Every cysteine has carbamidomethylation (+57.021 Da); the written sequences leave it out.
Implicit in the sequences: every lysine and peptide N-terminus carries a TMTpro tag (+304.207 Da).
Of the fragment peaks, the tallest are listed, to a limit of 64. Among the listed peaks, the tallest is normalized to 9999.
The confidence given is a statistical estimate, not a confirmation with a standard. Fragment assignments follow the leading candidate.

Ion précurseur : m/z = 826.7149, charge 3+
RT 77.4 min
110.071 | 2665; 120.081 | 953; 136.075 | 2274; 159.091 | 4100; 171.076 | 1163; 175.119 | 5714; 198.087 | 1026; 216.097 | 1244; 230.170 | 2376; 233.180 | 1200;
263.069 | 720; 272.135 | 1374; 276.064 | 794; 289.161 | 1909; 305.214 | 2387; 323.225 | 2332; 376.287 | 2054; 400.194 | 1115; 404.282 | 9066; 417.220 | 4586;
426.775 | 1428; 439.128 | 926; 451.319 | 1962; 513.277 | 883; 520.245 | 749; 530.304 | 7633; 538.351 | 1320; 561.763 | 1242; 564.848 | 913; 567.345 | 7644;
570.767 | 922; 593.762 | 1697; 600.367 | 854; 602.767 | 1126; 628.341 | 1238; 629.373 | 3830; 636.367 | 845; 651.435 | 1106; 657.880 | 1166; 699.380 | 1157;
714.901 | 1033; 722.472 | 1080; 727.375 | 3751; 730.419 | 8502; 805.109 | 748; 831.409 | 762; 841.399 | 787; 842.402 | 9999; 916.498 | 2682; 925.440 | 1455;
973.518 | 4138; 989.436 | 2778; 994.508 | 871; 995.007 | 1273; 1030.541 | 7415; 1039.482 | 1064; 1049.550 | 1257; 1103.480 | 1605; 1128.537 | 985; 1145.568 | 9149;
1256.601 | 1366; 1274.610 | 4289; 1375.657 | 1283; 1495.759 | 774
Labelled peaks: 175.119 (y1 +R) | 289.161 (y2 +N) | 417.220 (y3 +Q) | 530.304 (y4 +I) | 629.373 (y5 +V) | 730.419 (y6 +T) | 916.498 (y7 +W) | 973.518 (y8 +G) | 1030.541 (y9 +G) | 1145.568 (y10 +N(deam)) | 1274.610 (y11 +E) | 1375.657 (y12 +T) | 404.282 (b1 +V) | 567.345 (b2 +Y) | 727.375 (b3 +C) | 842.402 (b4 +D) | 989.436 (b5 +M(ox)) | 1103.480 (b6 +N) | 272.135 (y2-NH3) | 400.194 (y3-NH3) | 513.277 (y4-NH3) | 1128.537 (y10-NH3) | 1256.601 (y11-H2O) | 925.440 (b5-CH4SO) | 1039.482 (b6-CH4SO) | 376.287 (a1) | 699.380 (a3) | 198.087 (int. NT-H2O) | 216.097 (int. NT) | 263.069 (int. DM(ox)) | 276.064 (int. CD) | 439.128 (int. YCD) | 136.075 (imm(Y)) | 159.091 (imm(W)) | 305.214 (tag ion)
Shortlist:
#1 VYCDM(ox)NTEN(deam)GGWTVIQNR (confidence 99%)
Formula: C98[13C]7H161N27[15N]2O36S2 | Monoisotopic mass: 2477.1276 Da | Matched intensity: 77% | From protein: Fibrinogen beta chain (FGB, P02675) | Residues: 268-285 | Precursor neutral mass: 2477.123 Da | Order not fixed by the main ion series: none

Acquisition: Sample source (organism): Homo sapiens. Proteins were cut into peptides with trypsin. Mass spectrometer: Orbitrap Exploris 480. Fragmentation method: HCD.